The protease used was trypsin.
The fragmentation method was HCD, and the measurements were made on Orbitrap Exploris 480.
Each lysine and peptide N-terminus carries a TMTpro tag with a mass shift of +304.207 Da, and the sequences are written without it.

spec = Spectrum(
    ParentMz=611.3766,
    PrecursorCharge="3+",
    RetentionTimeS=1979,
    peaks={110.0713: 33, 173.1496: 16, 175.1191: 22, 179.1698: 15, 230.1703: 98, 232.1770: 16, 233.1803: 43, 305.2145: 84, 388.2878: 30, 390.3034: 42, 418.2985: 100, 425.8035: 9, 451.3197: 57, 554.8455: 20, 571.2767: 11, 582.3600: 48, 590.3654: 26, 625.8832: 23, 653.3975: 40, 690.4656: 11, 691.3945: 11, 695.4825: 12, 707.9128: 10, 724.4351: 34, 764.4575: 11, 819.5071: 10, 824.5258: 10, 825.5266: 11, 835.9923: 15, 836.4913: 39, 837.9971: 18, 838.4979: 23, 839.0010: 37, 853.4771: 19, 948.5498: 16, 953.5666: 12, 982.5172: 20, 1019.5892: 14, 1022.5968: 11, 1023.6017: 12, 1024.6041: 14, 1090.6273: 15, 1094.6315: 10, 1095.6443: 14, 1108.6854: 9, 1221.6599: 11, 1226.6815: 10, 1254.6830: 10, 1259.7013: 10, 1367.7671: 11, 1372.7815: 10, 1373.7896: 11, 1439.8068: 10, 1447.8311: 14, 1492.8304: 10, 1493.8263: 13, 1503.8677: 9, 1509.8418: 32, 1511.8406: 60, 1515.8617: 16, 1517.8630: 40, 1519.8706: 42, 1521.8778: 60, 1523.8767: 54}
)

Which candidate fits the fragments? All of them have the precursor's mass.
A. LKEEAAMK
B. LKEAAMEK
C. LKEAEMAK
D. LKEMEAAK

Answer A: LKEEAAMK. Matched ions (b and y): 13 for A, 7 for B, 9 for C and 7 for D.

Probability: 99%
Annotation: 418.2985 [b1] | 305.2145 [whole tag] | 451.3197 [y1] | 582.3600 [y2] | 390.3034 [a1] | 653.3975 [y3] | 724.4351 [y4] | 590.3654 [b5++] | 625.8832 [b6++] | 982.5172 [y6] | 554.8455 [b4++] | 853.4771 [y5] | 691.3945 [internal KEE] | 707.9128 [y7++] | 425.8035 [b2++] | 1108.6854 [b4]